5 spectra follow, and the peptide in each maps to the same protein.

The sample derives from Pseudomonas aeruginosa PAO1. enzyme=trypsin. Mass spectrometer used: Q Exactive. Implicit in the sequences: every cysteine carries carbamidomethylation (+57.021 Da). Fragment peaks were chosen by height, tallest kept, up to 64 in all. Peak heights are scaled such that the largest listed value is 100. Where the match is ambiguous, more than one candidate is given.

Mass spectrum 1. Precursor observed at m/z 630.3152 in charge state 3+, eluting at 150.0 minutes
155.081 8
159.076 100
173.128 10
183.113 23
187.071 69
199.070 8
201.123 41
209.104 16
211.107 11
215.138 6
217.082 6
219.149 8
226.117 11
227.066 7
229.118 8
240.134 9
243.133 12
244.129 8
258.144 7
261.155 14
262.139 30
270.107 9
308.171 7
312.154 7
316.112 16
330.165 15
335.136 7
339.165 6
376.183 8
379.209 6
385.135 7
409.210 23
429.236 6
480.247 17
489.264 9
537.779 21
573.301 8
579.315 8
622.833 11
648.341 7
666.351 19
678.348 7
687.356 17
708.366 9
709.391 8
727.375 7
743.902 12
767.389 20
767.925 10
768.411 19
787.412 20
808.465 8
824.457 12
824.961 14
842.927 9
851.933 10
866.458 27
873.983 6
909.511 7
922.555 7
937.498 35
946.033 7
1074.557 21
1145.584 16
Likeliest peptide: DAESLEVAHAVTSVAFDK
Reliability: 0.99
Other candidates: n/a
Fragment assignments:
262.139 y2
409.210 y3
480.247 y4
579.315 y5
666.351 y6
767.389 y7
866.458 y8
937.498 y9
1074.557 y10
537.779 y10²⁺
1145.584 y11
573.301 y11²⁺
622.833 y12²⁺
687.356 y13²⁺
743.902 y14²⁺
787.412 y15²⁺
851.933 y16²⁺
187.071 b2
316.112 b3
244.129 y2-H2O
648.341 y6-H2O
678.348 y13-H2O²⁺
842.927 y16-H2O²⁺
385.135 b4-H2O
159.076 a2
173.128 int(SL-CO)
183.113 int(SL-H2O)
199.070 int(ES-H2O)
201.123 int(SL)
209.104 int(AH)
211.107 int(EV-H2O)
215.138 int(LE-CO)
217.082 int(ES)
229.118 int(EV)
240.134 int(SVA-H2O)
243.133 int(LE)
258.144 int(SVA)
308.171 int(VAH)
312.154 int(ESL-H2O)
330.165 int(ESL)
379.209 int(VAHA)
429.236 int(SLEV)

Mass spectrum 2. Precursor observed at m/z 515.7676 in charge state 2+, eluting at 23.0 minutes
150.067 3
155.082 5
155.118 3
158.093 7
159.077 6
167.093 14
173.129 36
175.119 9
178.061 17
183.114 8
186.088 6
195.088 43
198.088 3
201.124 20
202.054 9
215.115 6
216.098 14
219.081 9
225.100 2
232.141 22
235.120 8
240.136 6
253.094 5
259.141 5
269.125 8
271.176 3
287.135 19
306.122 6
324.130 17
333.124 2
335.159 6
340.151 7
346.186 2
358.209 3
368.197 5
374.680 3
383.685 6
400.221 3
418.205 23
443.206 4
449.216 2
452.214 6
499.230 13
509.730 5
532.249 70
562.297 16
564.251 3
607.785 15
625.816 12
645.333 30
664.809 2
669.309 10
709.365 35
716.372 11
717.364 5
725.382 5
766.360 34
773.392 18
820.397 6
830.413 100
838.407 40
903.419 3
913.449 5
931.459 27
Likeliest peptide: VTGGAINGEGR
Reliability: 0.99
Other candidates: n/a
Fragment assignments:
175.119 y1
232.141 y2
418.205 y4
532.249 y5
645.333 y6
716.372 y7
773.392 y8
830.413 y9
931.459 y10
201.124 b2
158.093 y1-NH3
215.115 y2-NH3
913.449 y10-H2O
183.114 b2-H2O
240.136 b3-H2O
368.197 b5-H2O
838.407 b10-H2O
173.129 a2
159.077 int(TG)
186.088 int(GGA)
198.088 int(TGG-H2O)
216.098 int(TGG)
287.135 int(TGGA)

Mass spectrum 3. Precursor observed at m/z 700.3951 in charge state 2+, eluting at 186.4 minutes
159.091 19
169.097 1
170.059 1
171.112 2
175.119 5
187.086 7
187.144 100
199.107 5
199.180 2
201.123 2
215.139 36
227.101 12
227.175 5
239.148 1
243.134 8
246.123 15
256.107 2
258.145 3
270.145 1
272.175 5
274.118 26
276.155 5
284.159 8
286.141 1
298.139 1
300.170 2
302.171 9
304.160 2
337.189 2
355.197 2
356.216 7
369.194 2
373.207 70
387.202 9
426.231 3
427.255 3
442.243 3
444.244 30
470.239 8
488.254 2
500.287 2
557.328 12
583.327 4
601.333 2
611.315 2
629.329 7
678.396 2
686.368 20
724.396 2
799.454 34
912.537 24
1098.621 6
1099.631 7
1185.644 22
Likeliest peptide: TLSWLLELAPEK
Reliability: 0.99
Other candidates: n/a
Fragment assignments:
276.155 y2
373.207 y3
444.244 y4
557.328 y5
686.368 y6
799.454 y7
912.537 y8
1098.621 y9
1185.644 y10
215.139 b2
302.171 b3
488.254 b4
601.333 b5
258.145 y2-H2O
355.197 y3-H2O
426.231 y4-H2O
284.159 b3-H2O
470.239 b4-H2O
583.327 b5-H2O
187.144 a2
169.097 int(AP)
199.107 int(PE-CO)
199.180 int(LL-CO)
201.123 int(LS)
227.101 int(PE)
227.175 int(LL)
243.134 int(LE)
246.123 int(SW-CO)
256.107 int(SW-H2O)
272.175 int(WL-CO)
274.118 int(SW)
298.139 int(APE)
300.170 int(WL)
356.216 int(LLE)
369.194 int(LSW-H2O)
387.202 int(LSW)
427.255 int(LELA)
500.287 int(LSWL)
159.091 immonium W
1099.631 y9 iso1

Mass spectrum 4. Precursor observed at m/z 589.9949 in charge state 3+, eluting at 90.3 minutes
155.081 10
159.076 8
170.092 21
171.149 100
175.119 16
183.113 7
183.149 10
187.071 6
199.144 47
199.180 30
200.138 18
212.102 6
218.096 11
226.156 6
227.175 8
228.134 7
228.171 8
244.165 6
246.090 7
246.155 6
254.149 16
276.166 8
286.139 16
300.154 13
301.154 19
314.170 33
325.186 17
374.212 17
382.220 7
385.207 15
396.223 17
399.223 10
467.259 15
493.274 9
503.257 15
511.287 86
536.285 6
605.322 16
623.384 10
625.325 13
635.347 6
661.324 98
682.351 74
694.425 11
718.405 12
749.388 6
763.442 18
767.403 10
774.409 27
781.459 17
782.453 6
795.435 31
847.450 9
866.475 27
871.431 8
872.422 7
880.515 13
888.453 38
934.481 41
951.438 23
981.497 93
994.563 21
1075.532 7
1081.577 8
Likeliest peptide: KVPGVAAASVNLASEQAR
Reliability: 0.99
Other candidates: n/a
Fragment assignments:
175.119 y1
246.155 y2
374.212 y3
503.257 y4
661.324 y6
774.409 y7
888.453 y8
228.171 b2
623.384 b7
694.425 b8
781.459 b9
880.515 b10
994.563 b11
871.431 y8-NH3
183.113 b4-NH3²⁺
763.442 b9-H2O
228.134 int(GVA)
254.149 int(VPG)
325.186 int(PGVA)
396.223 int(PGVAA)
467.259 int(PGVAAA)

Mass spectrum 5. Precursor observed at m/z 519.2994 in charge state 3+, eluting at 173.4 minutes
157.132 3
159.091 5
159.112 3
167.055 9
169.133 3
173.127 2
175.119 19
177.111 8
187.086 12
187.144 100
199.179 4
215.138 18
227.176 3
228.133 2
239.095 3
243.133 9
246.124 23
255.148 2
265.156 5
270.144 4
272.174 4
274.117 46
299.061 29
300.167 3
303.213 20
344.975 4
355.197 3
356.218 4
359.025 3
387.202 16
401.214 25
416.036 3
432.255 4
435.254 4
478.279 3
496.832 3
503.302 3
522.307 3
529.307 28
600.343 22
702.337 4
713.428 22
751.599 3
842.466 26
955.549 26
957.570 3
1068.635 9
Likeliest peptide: TLSWLLELAPEKR
Reliability: 0.99
Other candidates: n/a
Fragment assignments:
175.119 y1
303.213 y2
432.255 y3
529.307 y4
265.156 y4²⁺
600.343 y5
713.428 y6
842.466 y7
955.549 y8
478.279 y8²⁺
1068.635 y9
215.138 b2
187.144 a2
199.179 int(LL-CO)
227.176 int(LL)
243.133 int(LE)
246.124 int(SW-CO)
272.174 int(WL-CO)
274.117 int(SW)
300.167 int(WL)
355.197 int(PEK)
356.218 int(LLE)
387.202 int(LSW)
159.091 immonium W

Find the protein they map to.
P-type Cu(2+) transporter (PA3920, Q9HX93).

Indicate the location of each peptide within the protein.
KVPGVAAASVNLASEQAR (31-48), VTGGAINGEGR (355-365), DAESLEVAHAVTSVAFDK (472-489), TLSWLLELAPEK (595-606), TLSWLLELAPEKR (595-607).

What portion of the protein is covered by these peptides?
Coverage: 60 of 792 residues, 8%.